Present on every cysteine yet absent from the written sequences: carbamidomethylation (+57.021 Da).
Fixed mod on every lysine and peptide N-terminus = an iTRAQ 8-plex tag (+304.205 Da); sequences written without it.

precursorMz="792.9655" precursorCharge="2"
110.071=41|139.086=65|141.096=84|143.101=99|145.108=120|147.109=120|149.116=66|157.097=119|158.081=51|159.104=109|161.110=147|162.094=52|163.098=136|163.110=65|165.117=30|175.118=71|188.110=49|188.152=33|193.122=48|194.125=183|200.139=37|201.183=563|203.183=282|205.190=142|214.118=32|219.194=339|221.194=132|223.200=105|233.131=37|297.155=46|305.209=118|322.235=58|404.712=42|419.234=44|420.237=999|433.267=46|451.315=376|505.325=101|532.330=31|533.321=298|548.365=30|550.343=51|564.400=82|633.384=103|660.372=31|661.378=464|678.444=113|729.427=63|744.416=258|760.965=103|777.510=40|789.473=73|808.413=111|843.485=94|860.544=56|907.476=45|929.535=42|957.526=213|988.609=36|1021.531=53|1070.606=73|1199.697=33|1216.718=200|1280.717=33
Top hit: DLQM(+15.99)VNIK
Confidence: 99%
Modified residues: oxidation on M4
Formula: C55[13C]14H121N17[15N]2O20S
Monoisotopic mass: 1583.9166 Da
Share of listed intensity explained: 47%
Cleavages seen: 7 of 7
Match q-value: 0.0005
Residues the ladder does not order: none
Matched peaks: 420.237 -> b1, 661.378 -> b3, 451.315 -> y1, 533.321 -> b2, 744.416 -> b4-CH4SO, 957.526 -> b6-CH4SO, 305.209 -> whole tag, 678.444 -> y3, 808.413 -> b4, 633.384 -> a3, 760.965 -> p-CH4SO²⁺, 505.325 -> a2, 843.485 -> b5-CH4SO, 564.400 -> y2, 1070.606 -> b7-CH4SO, 860.544 -> y5-CH4SO, 1021.531 -> b6, 907.476 -> b5, 777.510 -> y4, 988.609 -> y6-CH4SO

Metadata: The sample under study is from Phaeodactylum tricornutum. The digesting enzyme was trypsin. Spectra from LTQ Orbitrap Velos.